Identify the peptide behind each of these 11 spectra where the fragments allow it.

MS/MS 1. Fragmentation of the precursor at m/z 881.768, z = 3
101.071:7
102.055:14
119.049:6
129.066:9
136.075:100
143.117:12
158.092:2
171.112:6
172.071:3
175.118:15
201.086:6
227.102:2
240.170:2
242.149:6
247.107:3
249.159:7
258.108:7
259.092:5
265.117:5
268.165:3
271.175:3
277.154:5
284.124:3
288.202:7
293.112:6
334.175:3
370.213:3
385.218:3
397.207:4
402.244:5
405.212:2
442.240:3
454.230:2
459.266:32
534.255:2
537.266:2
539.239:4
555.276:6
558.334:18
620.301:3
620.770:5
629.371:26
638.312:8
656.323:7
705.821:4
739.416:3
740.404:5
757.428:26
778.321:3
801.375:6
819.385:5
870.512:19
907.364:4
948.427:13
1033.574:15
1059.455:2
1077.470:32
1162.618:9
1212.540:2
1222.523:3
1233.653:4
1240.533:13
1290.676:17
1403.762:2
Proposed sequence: [+57.0215]-LPEGTTYEEYLGAEYLQAVGNIR (very likely)
Matched intensity: 94%
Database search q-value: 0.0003
Ions assigned: 101.071 = Q immonium; 102.055 = E immonium; 129.066 = GA internal; 136.075 = Y immonium; 143.117 = a1; 158.092 = y1-NH3; 171.112 = b1; 172.071 = GN internal; 175.118 = y1; 201.086 = AE internal; 227.102 = PE internal; 240.170 = a2; 242.149 = LQ internal; 247.107 = TY-H2O internal; 249.159 = YL-CO internal; 258.108 = GAE internal; 259.092 = EE internal; 265.117 = TY internal; 268.165 = b2; 271.175 = y2-NH3; 277.154 = YL internal; 284.124 = PEG internal; 288.202 = y2; 293.112 = YE internal; 334.175 = YLG internal; 385.218 = y3-NH3; 397.207 = b3; 402.244 = y3; 405.212 = YLQ internal; 442.240 = y4-NH3; 454.230 = b4; 459.266 = y4; 534.255 = EYLQ internal; 537.266 = b5-H2O; 555.276 = b5; 558.334 = y5; 629.371 = y6; 638.312 = b6-H2O; 656.323 = b6; 740.404 = y7-NH3; 757.428 = y7; 801.375 = b7-H2O; 819.385 = b7; 870.512 = y8; 948.427 = b8; 1033.574 = y9; 1059.455 = b9-H2O; 1077.470 = b9; 1162.618 = y10; 1212.540 = a10; 1222.523 = b10-H2O; 1233.653 = y11; 1240.533 = b10; 1290.676 = y12; 1403.762 = y13

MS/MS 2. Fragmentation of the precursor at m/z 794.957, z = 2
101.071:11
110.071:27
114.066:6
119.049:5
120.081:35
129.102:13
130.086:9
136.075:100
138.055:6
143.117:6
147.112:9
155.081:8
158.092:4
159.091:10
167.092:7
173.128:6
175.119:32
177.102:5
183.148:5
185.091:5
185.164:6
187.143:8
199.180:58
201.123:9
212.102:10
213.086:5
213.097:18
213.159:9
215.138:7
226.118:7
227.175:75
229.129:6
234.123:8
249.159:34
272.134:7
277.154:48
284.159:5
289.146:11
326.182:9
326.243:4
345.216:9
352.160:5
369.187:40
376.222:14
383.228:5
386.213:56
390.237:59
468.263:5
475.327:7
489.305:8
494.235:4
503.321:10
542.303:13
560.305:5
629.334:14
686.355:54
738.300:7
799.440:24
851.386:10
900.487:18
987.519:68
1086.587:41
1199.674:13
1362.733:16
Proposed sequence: LIYLVSTLGSGVPNR (likely)
Ions assigned: 136.075 = Y immonium; 158.092 = y1-NH3; 175.119 = y1; 185.164 = LV-CO internal; 187.143 = TL-CO internal; 199.180 = a2; 212.102 = PN internal; 213.159 = LV internal; 215.138 = TL internal; 227.175 = b2; 249.159 = IY-CO internal; 272.134 = y2-NH3; 277.154 = IY internal; 369.187 = y3-NH3; 376.222 = YLV internal; 386.213 = y3; 390.237 = b3; 475.327 = a4; 489.305 = IYLV internal; 503.321 = b4; 542.303 = y5; 629.334 = y6; 686.355 = y7; 799.440 = y8; 900.487 = y9; 987.519 = y10; 1086.587 = y11; 1199.674 = y12; 1362.733 = y13

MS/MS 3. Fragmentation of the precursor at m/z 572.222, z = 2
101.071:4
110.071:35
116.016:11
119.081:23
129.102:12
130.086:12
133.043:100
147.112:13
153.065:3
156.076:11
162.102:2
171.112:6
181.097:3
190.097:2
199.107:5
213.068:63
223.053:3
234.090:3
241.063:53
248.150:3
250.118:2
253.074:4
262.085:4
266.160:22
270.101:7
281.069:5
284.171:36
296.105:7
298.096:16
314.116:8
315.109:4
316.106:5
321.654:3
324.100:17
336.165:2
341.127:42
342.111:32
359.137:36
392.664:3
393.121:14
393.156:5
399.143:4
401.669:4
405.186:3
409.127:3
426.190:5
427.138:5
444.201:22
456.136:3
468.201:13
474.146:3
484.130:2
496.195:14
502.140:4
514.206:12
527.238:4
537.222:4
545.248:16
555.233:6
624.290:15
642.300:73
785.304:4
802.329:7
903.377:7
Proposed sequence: C[+39.9949]PTC[+57.0215]PTC[+57.0215]HK (likely)
Ions assigned: 110.071 = H immonium; 116.016 = a1; 129.102 = y1-H2O; 130.086 = y1-NH3; 133.043 = C(cam) immonium; 147.112 = y1; 171.112 = PT-CO internal; 181.097 = PT-H2O internal; 199.107 = PT internal; 213.068 = a2; 223.053 = b2-H2O; 234.090 = TC[+57.0215]-CO internal; 241.063 = b2; 262.085 = TC[+57.0215] internal; 266.160 = y2-H2O; 270.101 = C[+57.0215]H-CO internal; 284.171 = y2; 298.096 = C[+57.0215]H internal; 314.116 = a3; 321.654 = y5++; 324.100 = b3-H2O; 341.127 = PTC[+57.0215]-H2O internal; 342.111 = b3; 359.137 = PTC[+57.0215] internal; 392.664 = y6-H2O++; 393.156 = y6-NH3++; 399.143 = TC[+57.0215]H internal; 401.669 = y6++; 426.190 = y3-H2O; 444.201 = y3; 474.146 = a4; 484.130 = b4-H2O; 496.195 = PTC[+57.0215]H internal; 502.140 = b4; 527.238 = y4-H2O; 545.248 = y4; 624.290 = y5-H2O; 642.300 = y5; 785.304 = y6-NH3; 802.329 = y6; 903.377 = y7

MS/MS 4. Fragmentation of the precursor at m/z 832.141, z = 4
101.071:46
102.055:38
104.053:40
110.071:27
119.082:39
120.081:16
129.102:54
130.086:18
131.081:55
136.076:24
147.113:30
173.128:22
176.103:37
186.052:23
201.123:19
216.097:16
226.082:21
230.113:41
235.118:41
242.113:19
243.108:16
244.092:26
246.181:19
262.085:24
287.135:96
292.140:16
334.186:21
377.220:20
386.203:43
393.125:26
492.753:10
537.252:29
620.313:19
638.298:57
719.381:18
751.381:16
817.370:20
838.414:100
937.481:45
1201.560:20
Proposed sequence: [+57.0215]-TQVPHVYTMSPTKEEMTQNEVSITC[+57.0215]MVK (toss-up)
Ions assigned: 101.071 = Q immonium; 102.055 = E immonium; 104.053 = M immonium; 110.071 = H immonium; 129.102 = y1-H2O; 130.086 = y1-NH3; 131.081 = a1; 136.076 = Y immonium; 147.113 = y1; 173.128 = SI-CO internal; 201.123 = SI internal; 216.097 = NE-CO internal; 226.082 = NE-H2O internal; 230.113 = TQ internal; 235.118 = PH internal; 243.108 = QN internal; 244.092 = NE internal; 246.181 = y2; 262.085 = TC[+57.0215] internal; 287.135 = b2; 334.186 = VPH internal; 377.220 = y3; 386.203 = b3; 393.125 = TC[+57.0215]M internal; 537.252 = y4; 620.313 = b5; 638.298 = y5; 719.381 = b6; 751.381 = y6; 838.414 = y7; 937.481 = y8; 1201.560 = b10

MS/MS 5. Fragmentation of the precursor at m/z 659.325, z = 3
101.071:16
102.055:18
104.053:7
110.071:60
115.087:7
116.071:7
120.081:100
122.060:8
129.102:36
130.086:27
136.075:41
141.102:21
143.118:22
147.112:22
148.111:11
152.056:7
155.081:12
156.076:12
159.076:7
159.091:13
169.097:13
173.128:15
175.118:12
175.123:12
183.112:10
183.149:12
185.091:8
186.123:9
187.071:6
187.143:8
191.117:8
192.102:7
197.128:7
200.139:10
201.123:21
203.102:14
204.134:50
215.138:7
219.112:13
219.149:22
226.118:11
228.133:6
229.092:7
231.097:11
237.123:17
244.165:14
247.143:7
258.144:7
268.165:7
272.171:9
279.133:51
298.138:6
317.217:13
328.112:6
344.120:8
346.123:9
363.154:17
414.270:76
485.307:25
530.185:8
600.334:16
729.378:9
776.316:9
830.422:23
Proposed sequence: no reliable match

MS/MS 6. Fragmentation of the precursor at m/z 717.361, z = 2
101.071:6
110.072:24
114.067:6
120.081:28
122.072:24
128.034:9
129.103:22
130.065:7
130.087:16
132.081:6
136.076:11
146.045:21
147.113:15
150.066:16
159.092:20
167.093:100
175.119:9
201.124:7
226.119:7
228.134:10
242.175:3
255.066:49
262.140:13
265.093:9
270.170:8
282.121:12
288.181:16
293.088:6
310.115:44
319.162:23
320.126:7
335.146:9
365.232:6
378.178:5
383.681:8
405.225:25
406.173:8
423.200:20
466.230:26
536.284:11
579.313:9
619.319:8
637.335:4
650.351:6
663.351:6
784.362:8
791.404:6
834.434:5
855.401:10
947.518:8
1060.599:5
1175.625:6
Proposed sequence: [+57.0215]-HDLLTM[+15.9949]AIFGDK (toss-up); alternatively H[+57.0215]DLLTM[+15.9949]AIFGDK (long shot); alternatively HD[+57.0215]LLTM[+15.9949]AIFGDK (long shot)
Ions assigned (first sequence): 110.072 = H immonium; 120.081 = F immonium; 129.103 = y1-H2O; 130.087 = y1-NH3; 147.113 = y1; 167.093 = a1; 262.140 = y2; 282.121 = a2; 310.115 = b2; 319.162 = y3; 320.126 = TM[+15.9949]A internal; 383.681 = b6-H2O++; 423.200 = b3; 466.230 = y4; 536.284 = b4; 579.313 = y5; 619.319 = b5-H2O; 637.335 = b5; 650.351 = y6; 784.362 = b6; 791.404 = b7-CH4SO; 834.434 = y8-CH4SO; 855.401 = b7; 947.518 = y9-CH4SO; 1060.599 = y10-CH4SO; 1175.625 = y11-CH4SO

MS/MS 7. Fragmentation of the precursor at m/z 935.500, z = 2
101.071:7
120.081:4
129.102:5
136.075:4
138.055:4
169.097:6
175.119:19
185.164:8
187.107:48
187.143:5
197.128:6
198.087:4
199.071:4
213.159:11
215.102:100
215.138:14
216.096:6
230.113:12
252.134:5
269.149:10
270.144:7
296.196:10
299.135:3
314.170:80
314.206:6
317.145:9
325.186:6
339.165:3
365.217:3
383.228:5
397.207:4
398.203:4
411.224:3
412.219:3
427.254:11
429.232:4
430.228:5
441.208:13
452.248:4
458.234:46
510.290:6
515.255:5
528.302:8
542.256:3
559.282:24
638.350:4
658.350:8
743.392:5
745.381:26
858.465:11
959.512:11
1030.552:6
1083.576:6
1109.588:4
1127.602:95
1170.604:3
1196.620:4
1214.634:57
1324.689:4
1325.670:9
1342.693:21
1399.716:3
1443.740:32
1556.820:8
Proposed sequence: DVVLTQSPATLSVTPGER (near certain)
Matched intensity: 90%
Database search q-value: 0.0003
From protein: Ig-like domain-containing protein (ENSRNOG00000064789, A0A8I6AHF2)
Ions assigned: 101.071 = Q immonium; 169.097 = PA internal; 175.119 = y1; 185.164 = VL-CO internal; 187.107 = a2; 187.143 = LT-CO internal; 197.128 = LT-H2O internal; 198.087 = QS-H2O internal; 213.159 = VL internal; 215.102 = b2; 215.138 = LT internal; 216.096 = QS internal; 230.113 = TQ internal; 252.134 = PAT-H2O internal; 270.144 = PAT internal; 296.196 = VLT-H2O internal; 299.135 = TQS-H2O internal; 314.170 = b3; 314.206 = VLT internal; 317.145 = TQS internal; 383.228 = PATL internal; 427.254 = b4; 430.228 = LTQS internal; 441.208 = y4-NH3; 458.234 = y4; 510.290 = b5-H2O; 528.302 = b5; 542.256 = y5-NH3; 559.282 = y5; 638.350 = b6-H2O; 658.350 = y6; 743.392 = b7; 745.381 = y7; 858.465 = y8; 959.512 = y9; 1030.552 = y10; 1109.588 = y11-H2O; 1127.602 = y11; 1196.620 = y12-H2O; 1214.634 = y12; 1324.689 = y13-H2O; 1325.670 = y13-NH3; 1342.693 = y13; 1443.740 = y14; 1556.820 = y15

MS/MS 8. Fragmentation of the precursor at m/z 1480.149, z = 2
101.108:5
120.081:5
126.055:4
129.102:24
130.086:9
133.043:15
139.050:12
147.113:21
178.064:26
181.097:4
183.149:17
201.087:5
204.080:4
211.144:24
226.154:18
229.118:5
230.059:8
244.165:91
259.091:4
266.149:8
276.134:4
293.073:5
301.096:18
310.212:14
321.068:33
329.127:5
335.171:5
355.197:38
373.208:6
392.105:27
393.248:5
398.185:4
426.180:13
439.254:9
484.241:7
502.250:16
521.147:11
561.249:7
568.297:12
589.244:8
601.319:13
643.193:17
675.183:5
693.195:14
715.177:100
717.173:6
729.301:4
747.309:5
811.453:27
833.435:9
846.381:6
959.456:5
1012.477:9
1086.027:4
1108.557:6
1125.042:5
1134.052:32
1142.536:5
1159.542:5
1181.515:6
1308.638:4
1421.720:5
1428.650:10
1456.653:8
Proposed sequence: C[+57.0215]C[+57.0215]AEGDPPAC[+57.0215]YGTVLAEFQPLVEEPK with a sodium ion in place of a proton (+21.982 Da) (unlocalised) (toss-up)
Ions assigned: 101.108 = K immonium; 120.081 = F immonium; 129.102 = y1-H2O; 130.086 = y1-NH3; 133.043 = a1; 147.113 = y1; 183.149 = PL-CO internal; 201.087 = AE internal; 211.144 = PL internal; 226.154 = y2-H2O; 229.118 = VE internal; 244.165 = y2; 259.091 = EE internal; 266.149 = PPA internal; 276.134 = FQ internal; 293.073 = a2; 310.212 = PLV internal; 321.068 = b2; 329.127 = PAC[+57.0215] internal; 355.197 = y3-H2O; 373.208 = y3; 392.105 = b3; 426.180 = PPAC[+57.0215] internal; 439.254 = PLVE internal; 484.241 = y4-H2O; 502.250 = y4; 521.147 = b4; 568.297 = PLVEE internal; 589.244 = PPAC[+57.0215]Y internal; 601.319 = y5; 675.183 = b6-H2O; 693.195 = b6; 811.453 = y7; 1125.042 = y20-H2O++; 1134.052 = y20++; 1308.638 = y11; 1421.720 = y12

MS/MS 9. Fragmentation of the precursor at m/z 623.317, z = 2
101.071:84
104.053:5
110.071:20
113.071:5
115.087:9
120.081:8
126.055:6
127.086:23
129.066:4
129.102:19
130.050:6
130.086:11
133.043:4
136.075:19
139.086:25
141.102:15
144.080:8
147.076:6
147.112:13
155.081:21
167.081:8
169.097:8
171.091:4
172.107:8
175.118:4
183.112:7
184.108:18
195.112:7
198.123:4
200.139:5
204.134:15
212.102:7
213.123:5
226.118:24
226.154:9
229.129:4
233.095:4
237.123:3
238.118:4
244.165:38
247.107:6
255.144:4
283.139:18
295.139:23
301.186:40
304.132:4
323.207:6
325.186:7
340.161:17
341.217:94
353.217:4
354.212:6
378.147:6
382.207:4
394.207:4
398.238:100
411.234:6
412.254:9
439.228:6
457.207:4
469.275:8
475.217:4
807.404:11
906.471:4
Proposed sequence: [+57.0215]-GPQVYTMAPPK (likely)
Ions assigned: 101.071 = Q immonium; 104.053 = M immonium; 129.102 = y1-H2O; 130.086 = y1-NH3; 136.075 = Y immonium; 147.112 = y1; 184.108 = a2; 212.102 = b2; 226.154 = y2-H2O; 244.165 = y2; 304.132 = TMA internal; 323.207 = y3-H2O; 325.186 = PQV internal; 340.161 = b3; 341.217 = y3; 411.234 = a4; 412.254 = y4; 439.228 = b4; 807.404 = y7; 906.471 = y8

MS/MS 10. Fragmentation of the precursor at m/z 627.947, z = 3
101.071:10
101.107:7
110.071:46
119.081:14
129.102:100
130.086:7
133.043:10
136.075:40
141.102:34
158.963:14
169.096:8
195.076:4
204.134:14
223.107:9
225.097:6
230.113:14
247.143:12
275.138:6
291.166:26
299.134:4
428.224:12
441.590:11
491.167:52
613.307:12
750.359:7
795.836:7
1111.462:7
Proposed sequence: unknown

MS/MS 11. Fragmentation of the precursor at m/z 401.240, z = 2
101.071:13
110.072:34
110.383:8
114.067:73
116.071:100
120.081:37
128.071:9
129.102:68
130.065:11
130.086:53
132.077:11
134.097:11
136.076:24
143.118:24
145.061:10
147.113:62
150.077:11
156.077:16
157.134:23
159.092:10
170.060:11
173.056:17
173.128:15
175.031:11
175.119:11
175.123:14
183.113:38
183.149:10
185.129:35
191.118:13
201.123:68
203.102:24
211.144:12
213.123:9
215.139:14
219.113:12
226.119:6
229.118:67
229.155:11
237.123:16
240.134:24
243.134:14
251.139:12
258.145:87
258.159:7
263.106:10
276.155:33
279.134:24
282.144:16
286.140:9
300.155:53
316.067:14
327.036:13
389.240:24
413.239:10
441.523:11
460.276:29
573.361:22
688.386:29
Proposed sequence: LDLALEK (near certain)
Matched intensity: 41%
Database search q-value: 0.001
Ions assigned: 129.102 = y1-H2O; 130.086 = y1-NH3; 147.113 = y1; 201.123 = a2; 229.118 = b2; 258.145 = y2-H2O; 276.155 = y2; 300.155 = DLA internal; 389.240 = y3; 413.239 = b4; 460.276 = y4; 573.361 = y5; 688.386 = y6

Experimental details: Source species: Rattus norvegicus. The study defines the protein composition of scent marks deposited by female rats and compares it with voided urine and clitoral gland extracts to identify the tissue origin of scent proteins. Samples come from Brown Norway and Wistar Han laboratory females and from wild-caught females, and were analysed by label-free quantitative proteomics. Digestion of the proteins employed trypsin.